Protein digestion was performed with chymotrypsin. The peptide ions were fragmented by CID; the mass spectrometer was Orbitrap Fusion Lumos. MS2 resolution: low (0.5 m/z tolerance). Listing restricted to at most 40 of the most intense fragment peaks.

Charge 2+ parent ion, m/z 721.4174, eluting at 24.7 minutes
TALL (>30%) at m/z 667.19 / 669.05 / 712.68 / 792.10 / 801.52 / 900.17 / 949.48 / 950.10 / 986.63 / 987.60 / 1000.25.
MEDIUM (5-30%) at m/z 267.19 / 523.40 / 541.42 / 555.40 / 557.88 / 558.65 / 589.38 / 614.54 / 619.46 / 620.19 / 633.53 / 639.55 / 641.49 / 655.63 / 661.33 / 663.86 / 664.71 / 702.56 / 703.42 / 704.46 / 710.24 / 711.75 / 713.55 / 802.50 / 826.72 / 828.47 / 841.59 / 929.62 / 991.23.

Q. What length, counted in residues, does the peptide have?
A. 12 residues long.

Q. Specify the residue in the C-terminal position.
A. Tryptophan (W).

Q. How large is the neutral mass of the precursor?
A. 1440.820 Da, where the mass equals 2 times (m/z − 1.00728).

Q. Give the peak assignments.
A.
| m/z | ion |
|---|---|
| 801.52 | y6+ |
| 929.62 | y7+ +K |
| 986.63 | y8+ +G |
| 557.88 | y9++ +K |
| 614.54 | y10++ +I |
| 641.49 | b6+ |
| 712.68 | precursor-H2O++ |
| 802.50 | y6+ isotope |
| 987.60 | y8+ isotope |

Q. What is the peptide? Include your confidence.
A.
#1 DVIKGKPVRIMW (almost certain)